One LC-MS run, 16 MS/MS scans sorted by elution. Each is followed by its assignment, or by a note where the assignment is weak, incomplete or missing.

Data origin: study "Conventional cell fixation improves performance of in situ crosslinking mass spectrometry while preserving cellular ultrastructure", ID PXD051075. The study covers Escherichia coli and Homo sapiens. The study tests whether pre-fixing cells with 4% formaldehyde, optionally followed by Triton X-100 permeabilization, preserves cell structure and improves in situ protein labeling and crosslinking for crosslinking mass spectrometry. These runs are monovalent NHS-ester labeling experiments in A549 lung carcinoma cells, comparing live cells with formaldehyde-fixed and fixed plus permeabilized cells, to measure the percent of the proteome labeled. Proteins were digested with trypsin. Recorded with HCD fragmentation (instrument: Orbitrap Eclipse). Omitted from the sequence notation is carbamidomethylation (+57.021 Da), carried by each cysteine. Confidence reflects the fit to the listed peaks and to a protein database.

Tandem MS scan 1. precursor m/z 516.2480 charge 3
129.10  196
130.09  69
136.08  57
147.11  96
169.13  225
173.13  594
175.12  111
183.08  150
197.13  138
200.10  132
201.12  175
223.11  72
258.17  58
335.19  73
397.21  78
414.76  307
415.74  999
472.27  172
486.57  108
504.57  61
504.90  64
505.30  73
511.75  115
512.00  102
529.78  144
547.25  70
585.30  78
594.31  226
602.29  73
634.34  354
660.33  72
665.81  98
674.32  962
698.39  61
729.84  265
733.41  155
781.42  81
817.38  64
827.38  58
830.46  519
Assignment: AQCEDDLAEK(prop)RR
P(correct): 85%
Other candidates: none of these [15%]
Fragment assignments:
- y(1), 175.12
- b(2)-NH3, 183.08
- b(2), 200.10
- y(3)^2, 258.17
- y(6)^2, 414.76
- y(7)^2, 472.27
- y(8)^2, 529.78
- y(9)-H2O^2, 585.30
- y(9)^2, 594.31
- y(10)-NH3^2, 665.81
- y(10)^2, 674.32
- y(5)-NH3, 698.39
- y(11)-NH3^2, 729.84

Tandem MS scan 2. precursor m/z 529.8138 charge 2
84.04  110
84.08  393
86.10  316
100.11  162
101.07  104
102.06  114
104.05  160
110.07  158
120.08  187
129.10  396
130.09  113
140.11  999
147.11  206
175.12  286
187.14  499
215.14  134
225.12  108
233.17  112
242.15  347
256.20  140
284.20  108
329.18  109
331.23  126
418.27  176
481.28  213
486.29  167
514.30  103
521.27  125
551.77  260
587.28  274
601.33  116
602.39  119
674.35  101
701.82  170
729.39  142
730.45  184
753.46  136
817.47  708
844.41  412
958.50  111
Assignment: GK(prop)SGAALSK(prop)K
P(correct): 85%
Other candidates: none of these [15%]
Fragment assignments:
- imm K-NH3, 84.08
- imm L/I, 86.10
- y(1)-H2O, 129.10
- y(1)-NH3, 130.09
- y(1), 147.11
- b(2)-NH3, 225.12
- b(2), 242.15
- b(3), 329.18
- y(2), 331.23
- y(3), 418.27
- y(5), 602.39
- y(7), 730.45
- y(8), 817.47

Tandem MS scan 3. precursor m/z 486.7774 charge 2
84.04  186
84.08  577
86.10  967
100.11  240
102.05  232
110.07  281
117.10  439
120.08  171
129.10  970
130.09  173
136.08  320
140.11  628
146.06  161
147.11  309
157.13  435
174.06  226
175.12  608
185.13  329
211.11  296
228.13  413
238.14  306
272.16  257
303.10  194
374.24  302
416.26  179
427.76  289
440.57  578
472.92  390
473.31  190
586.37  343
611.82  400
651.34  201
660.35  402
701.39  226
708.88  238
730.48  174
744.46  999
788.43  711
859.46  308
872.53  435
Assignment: IASDGLK(prop)GR
P(correct): 90%
Fragment assignments:
- imm L/I, 86.10
- a(2), 157.13
- y(1), 175.12
- b(2), 185.13
- b(3), 272.16
- y(3), 416.26
- y(5), 586.37
- y(6), 701.39
- y(7), 788.43
- y(8), 859.46

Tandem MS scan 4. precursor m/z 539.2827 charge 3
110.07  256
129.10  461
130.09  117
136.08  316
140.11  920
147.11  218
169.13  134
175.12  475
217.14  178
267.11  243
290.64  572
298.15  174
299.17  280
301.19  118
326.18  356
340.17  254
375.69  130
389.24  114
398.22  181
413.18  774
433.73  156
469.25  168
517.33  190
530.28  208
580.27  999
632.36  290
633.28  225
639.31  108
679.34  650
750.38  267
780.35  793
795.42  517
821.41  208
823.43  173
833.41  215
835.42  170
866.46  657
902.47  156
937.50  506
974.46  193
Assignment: HEEK(prop)VAAYDKLEK
P(correct): 90%
Fragment assignments:
- imm H, 110.07
- y(1)-H2O, 129.10
- y(1)-NH3, 130.09
- imm Y, 136.08
- y(1), 147.11
- b(2), 267.11
- b(4)^2, 290.64
- b(5)^2, 340.17
- b(6)^2, 375.69
- y(3), 389.24
- y(6)^2, 398.22
- y(7)^2, 433.73
- y(8)^2, 469.25
- y(4), 517.33
- b(4), 580.27
- y(5), 632.36
- b(5), 679.34
- b(6), 750.38
- y(6), 795.42
- b(7), 821.41
- y(7), 866.46
- y(8), 937.50

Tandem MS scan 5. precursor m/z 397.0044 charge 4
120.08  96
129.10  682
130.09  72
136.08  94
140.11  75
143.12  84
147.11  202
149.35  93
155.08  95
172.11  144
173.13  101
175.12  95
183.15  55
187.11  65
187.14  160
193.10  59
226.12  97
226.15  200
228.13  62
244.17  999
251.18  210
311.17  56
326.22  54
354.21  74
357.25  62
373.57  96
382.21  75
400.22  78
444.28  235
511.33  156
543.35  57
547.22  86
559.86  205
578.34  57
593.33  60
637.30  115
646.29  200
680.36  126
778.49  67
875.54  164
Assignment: LKPGAPLRPK(prop)LNPK
P(correct): 30%
Other candidates: none of these [70%]
Fragment assignments:
- y(1)-H2O, 129.10
- y(1)-NH3, 130.09
- y(1), 147.11
- int(PGA), 226.12
- y(2)-H2O, 226.15
- y(2), 244.17
- int(KPGA), 354.21
- y(9)^3, 373.57
- y(8)^2, 511.33
- y(9)^2, 559.86

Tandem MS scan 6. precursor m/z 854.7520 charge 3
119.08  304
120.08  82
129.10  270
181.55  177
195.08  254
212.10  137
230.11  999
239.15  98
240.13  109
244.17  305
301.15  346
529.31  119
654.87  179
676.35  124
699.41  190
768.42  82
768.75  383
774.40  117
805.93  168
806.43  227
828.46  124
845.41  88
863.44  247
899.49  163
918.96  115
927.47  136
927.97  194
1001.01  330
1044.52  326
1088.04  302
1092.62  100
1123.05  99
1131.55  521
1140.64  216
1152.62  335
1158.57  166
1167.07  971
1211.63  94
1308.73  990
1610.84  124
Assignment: TQASSSFQDSSQPAGK(prop)AEGIREPK
P(correct): 85%
Other candidates: none of these [15%]
Fragment assignments:
- imm F, 120.08
- y(1)-H2O, 129.10
- b(2)-H2O, 212.10
- b(2), 230.11
- y(2), 244.17
- b(3), 301.15
- y(4), 529.31
- y(12)^2, 654.87
- y(6), 699.41
- y(15)^2, 805.93
- y(15)^2 iso1, 806.43
- y(7), 828.46
- y(16)^2, 863.44
- y(8), 899.49
- y(17)-NH3^2, 918.96
- y(17)^2, 927.47
- y(17)^2 iso1, 927.97
- y(18)^2, 1001.01
- y(19)^2, 1044.52
- y(20)^2, 1088.04
- y(21)-NH3^2, 1123.05
- y(21)^2, 1131.55
- y(10), 1140.64
- y(22)-NH3^2, 1158.57
- y(22)^2, 1167.07
- y(12), 1308.73
- y(15), 1610.84

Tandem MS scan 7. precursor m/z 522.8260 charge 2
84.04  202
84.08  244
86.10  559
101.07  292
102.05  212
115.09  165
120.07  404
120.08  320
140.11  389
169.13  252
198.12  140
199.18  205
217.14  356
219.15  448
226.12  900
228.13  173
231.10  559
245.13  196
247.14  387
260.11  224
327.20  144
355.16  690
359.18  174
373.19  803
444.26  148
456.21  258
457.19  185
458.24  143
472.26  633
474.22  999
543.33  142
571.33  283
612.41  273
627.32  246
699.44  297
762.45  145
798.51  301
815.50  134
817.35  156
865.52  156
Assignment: VFVSPLAKK(prop)
P(correct): 25%
Other candidates: VFVSPLAK(prop)K [15%]; none of these [60%]
Fragment assignments, taking the likeliest candidate:
- imm K-NH3, 84.08
- imm L/I, 86.10
- imm F, 120.08
- a(2), 219.15
- b(2), 247.14
- y(5), 612.41
- y(6), 699.44
- y(7), 798.51

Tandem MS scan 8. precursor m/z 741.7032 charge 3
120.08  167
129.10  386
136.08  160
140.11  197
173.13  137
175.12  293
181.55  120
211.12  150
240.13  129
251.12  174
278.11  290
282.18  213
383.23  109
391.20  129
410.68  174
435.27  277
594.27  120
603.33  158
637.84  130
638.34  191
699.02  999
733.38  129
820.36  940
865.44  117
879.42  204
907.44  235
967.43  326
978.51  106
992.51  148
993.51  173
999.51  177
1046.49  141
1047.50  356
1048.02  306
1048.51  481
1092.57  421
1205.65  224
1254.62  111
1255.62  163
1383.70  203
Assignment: GAPK(prop)TCTLLEKFPETTGCR at M+1
P(correct): 30%
Other candidates: GAPKTCTLLEK(prop)FPETTGCR at M+1 [10%]; none of these [60%]
Fragment assignments, taking the likeliest candidate:
- imm F, 120.08
- y(1), 175.12
- int(PK(prop)T), 383.23
- y(7)^2, 410.68
- y(5), 594.27
- y(7), 820.36
- b(15)^2, 865.44
- y(8), 967.43

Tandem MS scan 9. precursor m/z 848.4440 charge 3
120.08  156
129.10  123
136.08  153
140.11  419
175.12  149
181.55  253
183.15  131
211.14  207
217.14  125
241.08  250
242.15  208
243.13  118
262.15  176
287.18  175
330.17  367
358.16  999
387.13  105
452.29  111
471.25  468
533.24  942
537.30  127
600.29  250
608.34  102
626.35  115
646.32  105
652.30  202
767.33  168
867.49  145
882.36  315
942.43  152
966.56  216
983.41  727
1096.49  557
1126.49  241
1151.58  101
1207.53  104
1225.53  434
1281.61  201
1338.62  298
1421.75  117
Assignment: ELQK(prop)AIGAVPLIQGEYMIPCEK
P(correct): 40%
Other candidates: none of these [60%]
Fragment assignments:
- y(1)-H2O, 129.10
- imm Y, 136.08
- int(AIG), 242.15
- b(2), 243.13
- int(PCE), 387.13
- int(PLIQ), 452.29
- y(4), 533.24
- b(4)-H2O, 537.30
- b(5)-H2O, 608.34
- b(5), 626.35
- y(5), 646.32
- b(8), 867.49
- b(9), 966.56
- y(9), 1126.49

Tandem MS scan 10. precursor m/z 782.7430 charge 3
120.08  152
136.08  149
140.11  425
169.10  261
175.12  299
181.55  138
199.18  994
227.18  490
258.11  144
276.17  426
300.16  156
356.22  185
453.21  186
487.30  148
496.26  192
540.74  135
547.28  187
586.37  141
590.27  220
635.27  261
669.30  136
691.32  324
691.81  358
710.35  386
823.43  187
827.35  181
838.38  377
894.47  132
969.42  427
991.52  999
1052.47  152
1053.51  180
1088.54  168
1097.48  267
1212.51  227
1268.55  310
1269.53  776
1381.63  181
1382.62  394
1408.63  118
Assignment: SLGQWLQEEK(prop)VPAIYGVDTR at M+1
P(correct): 40%
Other candidates: none of these [60%]
Fragment assignments:
- imm Y, 136.08
- y(1), 175.12
- y(2), 276.17
- y(9)^2, 496.26
- y(5), 547.28
- y(6), 710.35
- y(7), 823.43
- y(8), 894.47
- y(9), 991.52

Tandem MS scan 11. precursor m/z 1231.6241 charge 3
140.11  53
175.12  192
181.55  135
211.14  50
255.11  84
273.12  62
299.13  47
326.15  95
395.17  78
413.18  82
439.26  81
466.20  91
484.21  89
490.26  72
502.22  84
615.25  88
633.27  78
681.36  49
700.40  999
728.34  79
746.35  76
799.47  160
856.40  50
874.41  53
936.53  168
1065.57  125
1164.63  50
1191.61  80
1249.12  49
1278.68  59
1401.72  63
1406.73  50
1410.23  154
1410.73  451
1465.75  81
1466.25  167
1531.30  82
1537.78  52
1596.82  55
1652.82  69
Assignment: AGGSASAMLQPLLDNQVGFK(prop)NMQNVEHVPLSLDR
P(correct): 35%
Other candidates: none of these [65%]
Fragment assignments:
- y(1), 175.12
- int(PL), 211.14
- b(4)-H2O, 255.11
- b(4), 273.12
- b(5)-H2O, 326.15
- b(6)-H2O, 413.18
- int(PLLD), 439.26
- b(7)-H2O, 484.21
- y(4), 490.26
- b(7), 502.22
- b(8)-H2O, 615.25
- b(8), 633.27
- int(PLLDNQ), 681.36
- y(6), 700.40
- b(9)-H2O, 728.34
- b(9), 746.35
- y(7), 799.47
- b(10)-H2O, 856.40
- b(10), 874.41
- y(8), 936.53
- y(9), 1065.57
- y(10), 1164.63
- y(11), 1278.68
- y(24)-NH3^2, 1401.72
- y(12), 1406.73
- y(24)^2, 1410.23
- y(24)^2 iso1, 1410.73
- y(25)-NH3^2, 1465.75
- y(25)-NH3^2 iso1, 1466.25
- y(13), 1537.78

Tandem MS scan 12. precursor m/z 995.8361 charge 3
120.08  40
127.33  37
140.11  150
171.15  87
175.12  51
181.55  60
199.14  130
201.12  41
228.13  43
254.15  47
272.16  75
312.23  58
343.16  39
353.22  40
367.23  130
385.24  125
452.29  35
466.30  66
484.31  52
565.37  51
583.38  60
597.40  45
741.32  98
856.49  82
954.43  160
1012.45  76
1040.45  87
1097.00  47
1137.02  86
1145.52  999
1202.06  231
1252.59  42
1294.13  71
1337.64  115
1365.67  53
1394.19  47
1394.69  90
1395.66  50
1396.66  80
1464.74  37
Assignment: VVLSK(prop)LPIGDVATQYFADRDMFCAGR
P(correct): 40%
Other candidates: none of these [60%]
Fragment assignments:
- imm F, 120.08
- a(2), 171.15
- y(1), 175.12
- b(2), 199.14
- int(LS), 201.12
- int(SK(prop)-H2O), 254.15
- int(SK(prop)), 272.16
- b(3), 312.23
- int(GDVA), 343.16
- int(LSK(prop)-H2O), 367.23
- int(LSK(prop)), 385.24
- int(VLSK(prop)), 484.31
- b(5)-H2O, 565.37
- b(5), 583.38
- y(6), 741.32
- y(16)^2, 954.43
- y(8), 1012.45
- y(18)^2, 1040.45
- y(19)^2, 1097.00
- y(20)-NH3^2, 1137.02
- y(20)^2, 1145.52
- y(21)^2, 1202.06
- y(22)^2, 1294.13
- y(23)^2, 1337.64
- y(24)^2, 1394.19
- y(24)^2 iso1, 1394.69

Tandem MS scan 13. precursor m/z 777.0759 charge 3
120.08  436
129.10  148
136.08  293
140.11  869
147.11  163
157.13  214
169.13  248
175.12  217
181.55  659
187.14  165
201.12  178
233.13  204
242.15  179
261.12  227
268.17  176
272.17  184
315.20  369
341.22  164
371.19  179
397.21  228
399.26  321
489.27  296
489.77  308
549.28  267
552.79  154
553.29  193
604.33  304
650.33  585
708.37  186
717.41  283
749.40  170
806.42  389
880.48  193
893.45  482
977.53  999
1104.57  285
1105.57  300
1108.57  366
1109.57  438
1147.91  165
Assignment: IGFGSFVEK(prop)TVMPYISTTPAK
P(correct): 40%
Other candidates: none of these [60%]
Fragment assignments:
- imm F, 120.08
- y(1)-H2O, 129.10
- imm Y, 136.08
- y(1), 147.11
- y(2)-NH3, 201.12
- int(PY-CO), 233.13
- int(PY), 261.12
- y(3), 315.20
- int(TTPA), 371.19
- y(9)^2, 489.27
- y(9)^2 iso1, 489.77
- b(10)-H2O^2, 552.79
- b(10)-H2O^2 iso1, 553.29
- y(6), 604.33
- b(7), 708.37
- y(7), 717.41
- y(8), 880.48
- y(9), 977.53
- b(10)-H2O, 1104.57
- b(10)-H2O iso1, 1105.57
- y(10), 1108.57
- y(10) iso1, 1109.57

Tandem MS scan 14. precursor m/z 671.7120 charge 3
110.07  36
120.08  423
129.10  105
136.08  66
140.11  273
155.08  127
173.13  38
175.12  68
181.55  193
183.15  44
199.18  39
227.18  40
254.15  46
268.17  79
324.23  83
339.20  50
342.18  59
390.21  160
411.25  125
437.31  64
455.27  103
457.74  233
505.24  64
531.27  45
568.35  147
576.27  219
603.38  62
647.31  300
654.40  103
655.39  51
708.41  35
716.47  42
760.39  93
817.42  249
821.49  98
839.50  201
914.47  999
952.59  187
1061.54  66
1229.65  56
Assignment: MPILISK(prop)IFPGLAADQSR
P(correct): 90%
Fragment assignments:
- imm F, 120.08
- int(PG), 155.08
- y(1), 175.12
- int(IL-CO), 199.18
- int(IL), 227.18
- int(PGL), 268.17
- int(PIL), 324.23
- int(PGLA), 339.20
- b(3), 342.18
- y(3), 390.21
- b(7)-H2O^2, 411.25
- int(PILI), 437.31
- b(4), 455.27
- y(9)^2, 457.74
- y(4), 505.24
- y(10)^2, 531.27
- b(5), 568.35
- y(5), 576.27
- y(6), 647.31
- y(7), 760.39
- y(8), 817.42
- b(7)-H2O, 821.49
- b(7), 839.50
- y(9), 914.47
- b(8), 952.59
- y(10), 1061.54

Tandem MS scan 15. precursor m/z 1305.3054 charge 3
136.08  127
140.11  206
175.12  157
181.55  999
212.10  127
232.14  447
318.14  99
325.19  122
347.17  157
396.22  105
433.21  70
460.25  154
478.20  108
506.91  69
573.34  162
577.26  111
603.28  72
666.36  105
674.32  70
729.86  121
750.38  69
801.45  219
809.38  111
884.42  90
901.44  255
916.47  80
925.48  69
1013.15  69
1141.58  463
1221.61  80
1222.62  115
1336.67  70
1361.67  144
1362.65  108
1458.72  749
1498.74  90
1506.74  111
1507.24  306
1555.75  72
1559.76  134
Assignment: AGVDYAPNLPPFPSPADVK(prop)ETMTPGYPQDLDIIDGR at M+1
P(correct): 40%
Other candidates: none of these [60%]
Fragment assignments:
- imm Y, 136.08
- y(1), 175.12
- int(PN), 212.10
- y(2), 232.14
- int(PGY), 318.14
- int(PNL), 325.19
- y(3), 347.17
- int(APNL), 396.22
- y(4), 460.25
- y(5), 573.34
- b(6), 577.26
- int(PNLPPF), 666.36
- b(7), 674.32
- y(13)^2, 729.86
- y(7), 801.45
- b(9)-NH3, 884.42
- b(9), 901.44
- y(8), 916.47
- y(10), 1141.58
- y(12), 1361.67
- y(13), 1458.72
- y(27)^2, 1506.74
- y(27)^2 iso1, 1507.24
- y(14), 1559.76

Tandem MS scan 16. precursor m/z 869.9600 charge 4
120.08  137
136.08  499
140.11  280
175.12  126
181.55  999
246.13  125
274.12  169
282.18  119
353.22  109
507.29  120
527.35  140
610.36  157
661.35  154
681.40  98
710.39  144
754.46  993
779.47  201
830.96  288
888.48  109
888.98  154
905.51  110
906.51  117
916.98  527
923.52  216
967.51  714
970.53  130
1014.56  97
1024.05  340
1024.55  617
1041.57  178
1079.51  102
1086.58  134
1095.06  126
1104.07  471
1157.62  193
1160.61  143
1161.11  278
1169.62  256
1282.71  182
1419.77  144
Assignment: GSPK(prop)ALALEYALCLTGDGLAHLQATDPQQLLR
P(correct): 80%
Other candidates: none of these [20%]
Fragment assignments:
- imm Y, 136.08
- y(1), 175.12
- int(LC-CO), 246.13
- int(LC), 274.12
- int(PK(prop)), 282.18
- int(PK(prop)A), 353.22
- b(6), 610.36
- b(7), 681.40
- y(12)^2, 710.39
- y(6), 754.46
- y(15)^2, 830.96
- y(16)^2, 888.48
- y(16)^2 iso1, 888.98
- b(9)-H2O, 905.51
- b(9)-H2O iso1, 906.51
- y(17)^2, 916.98
- b(9), 923.52
- y(18)^2, 967.51
- y(8), 970.53
- y(19)^2, 1024.05
- y(9)-NH3, 1024.55
- y(9), 1041.57
- b(10), 1086.58
- y(20)-H2O^2, 1095.06
- y(20)^2, 1104.07
- b(11), 1157.62
- y(21)^2, 1160.61
- y(21)^2 iso1, 1161.11
- y(10), 1169.62
- y(11), 1282.71
- y(12), 1419.77